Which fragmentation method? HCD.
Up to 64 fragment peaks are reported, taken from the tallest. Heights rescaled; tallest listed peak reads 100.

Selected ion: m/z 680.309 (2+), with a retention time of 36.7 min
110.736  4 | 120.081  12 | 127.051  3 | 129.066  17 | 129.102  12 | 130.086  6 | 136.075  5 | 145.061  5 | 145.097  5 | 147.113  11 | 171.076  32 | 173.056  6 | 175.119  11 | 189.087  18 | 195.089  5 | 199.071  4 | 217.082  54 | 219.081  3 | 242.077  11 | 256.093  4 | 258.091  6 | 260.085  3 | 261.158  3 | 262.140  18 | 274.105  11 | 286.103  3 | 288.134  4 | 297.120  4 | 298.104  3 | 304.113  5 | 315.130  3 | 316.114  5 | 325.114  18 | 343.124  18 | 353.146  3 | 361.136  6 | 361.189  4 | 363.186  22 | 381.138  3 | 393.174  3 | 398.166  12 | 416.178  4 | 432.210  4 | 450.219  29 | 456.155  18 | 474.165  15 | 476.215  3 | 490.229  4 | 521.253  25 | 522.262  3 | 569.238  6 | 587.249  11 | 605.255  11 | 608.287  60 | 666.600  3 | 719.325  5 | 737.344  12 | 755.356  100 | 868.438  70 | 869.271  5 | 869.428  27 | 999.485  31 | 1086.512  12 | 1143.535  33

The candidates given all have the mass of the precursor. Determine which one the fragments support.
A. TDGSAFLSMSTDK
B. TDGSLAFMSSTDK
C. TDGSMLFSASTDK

Candidate C, TDGSMLFSASTDK.

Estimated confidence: 99%
Marked peaks: y1 147.113, y2 262.140, y3 363.186, y4 450.219, y5 521.253, y6 608.287, y7 755.356, y8 868.438, y9 999.485, y10 1086.512, y11 1143.535, b2 217.082, b3 274.105, b4 361.136, b6 605.255, y1-H2O 129.102, y1-NH3 130.086, y4-H2O 432.210, y7-H2O 737.344, b2-H2O 199.071, b3-H2O 256.093, b4-H2O 343.124, b5-H2O 474.165, b6-H2O 587.249, a2 189.087, GS-H2O internal 127.051, GS internal 145.061, DG internal 173.056, SM internal 219.081, DGS-H2O internal 242.077, DGS internal 260.085, LF internal 261.158, STD-H2O internal 286.103, STD internal 304.113, FSAS internal 393.174, F immonium 120.081